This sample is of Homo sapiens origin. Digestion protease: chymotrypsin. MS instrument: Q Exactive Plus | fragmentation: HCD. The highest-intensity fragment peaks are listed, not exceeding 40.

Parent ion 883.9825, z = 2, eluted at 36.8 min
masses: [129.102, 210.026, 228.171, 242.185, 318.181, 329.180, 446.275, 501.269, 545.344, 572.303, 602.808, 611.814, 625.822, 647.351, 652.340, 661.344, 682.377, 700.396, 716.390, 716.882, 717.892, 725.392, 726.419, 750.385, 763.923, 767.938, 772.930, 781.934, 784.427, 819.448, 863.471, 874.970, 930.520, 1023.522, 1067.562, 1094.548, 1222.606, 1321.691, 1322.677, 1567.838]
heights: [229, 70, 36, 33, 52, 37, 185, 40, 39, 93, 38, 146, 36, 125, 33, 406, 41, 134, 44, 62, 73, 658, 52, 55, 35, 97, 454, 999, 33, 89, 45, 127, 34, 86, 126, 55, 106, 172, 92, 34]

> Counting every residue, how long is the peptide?
The peptide is 16 residues long.

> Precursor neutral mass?
Take the m/z, subtract 1.00728, multiply what remains by 2, and you get 1765.950 Da.

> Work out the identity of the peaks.
228.171 → int VK
242.185 → int KI
318.181 → y2
329.180 → b3
446.275 → y3
501.269 → b5
545.344 → y4
572.303 → b6
602.808 → b12-H2O^2
611.814 → b12^2
652.340 → b13-H2O^2
661.344 → b13^2
682.377 → b7-H2O
700.396 → b7
716.390 → b14-H2O^2
716.882 → b14-NH3^2
725.392 → b14^2
772.930 → b15-H2O^2
781.934 → b15^2
784.427 → y14^2
819.448 → b8-H2O
874.970 → parent-H2O^2
930.520 → y8
1023.522 → b10
1067.562 → y9
1094.548 → b11
1222.606 → b12
1321.691 → b13
1567.838 → y14

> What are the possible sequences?
1. KAETAAKHGEAQVKIW: 99%